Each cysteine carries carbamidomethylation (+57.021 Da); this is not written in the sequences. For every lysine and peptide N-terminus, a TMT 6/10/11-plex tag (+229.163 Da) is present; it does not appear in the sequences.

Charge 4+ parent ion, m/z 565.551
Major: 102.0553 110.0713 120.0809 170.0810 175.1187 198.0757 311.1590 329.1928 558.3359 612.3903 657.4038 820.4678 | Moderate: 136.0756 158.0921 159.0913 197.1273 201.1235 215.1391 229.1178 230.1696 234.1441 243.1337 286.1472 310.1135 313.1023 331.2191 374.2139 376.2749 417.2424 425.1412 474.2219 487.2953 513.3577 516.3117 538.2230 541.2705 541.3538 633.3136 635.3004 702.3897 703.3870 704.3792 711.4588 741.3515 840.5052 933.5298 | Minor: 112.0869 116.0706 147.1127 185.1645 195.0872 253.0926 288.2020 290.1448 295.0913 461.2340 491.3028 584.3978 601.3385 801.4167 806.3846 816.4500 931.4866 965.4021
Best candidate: TPLAVELEVLDGHDPDPGR
Probability correct: 0.99
Mods: only the fixed ones
Calculated monoisotopic mass: 2258.1746 Da
Matched intensity: 40%
Bonds covered: 9 of 18
Peak assignments:
imm E: 102.0553
imm H: 110.0713
imm R-NH3: 112.0869
y1-NH3: 158.0921
y1: 175.1187
intact tag: 230.1696
internal DGH: 310.1135
y3: 329.1928
b1: 331.2191
internal DGHD: 425.1412
a3: 513.3577
y5: 541.2705
b3: 541.3538
a4: 584.3978
b4: 612.3903
b5: 711.4588
b6: 840.5052
y9: 965.4021

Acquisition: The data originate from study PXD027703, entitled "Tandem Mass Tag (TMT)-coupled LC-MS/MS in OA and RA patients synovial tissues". Species: Homo sapiens. Recorded for this sample: run type: fraction series; material: synovial tissue; mixed groups: rheumatoid arthritis pools and osteoarthritis pools; extract: high pH reversed-phase peptide fraction. Proteolysis: trypsin. Spectra were acquired by HCD fragmentation; the instrument was Q Exactive.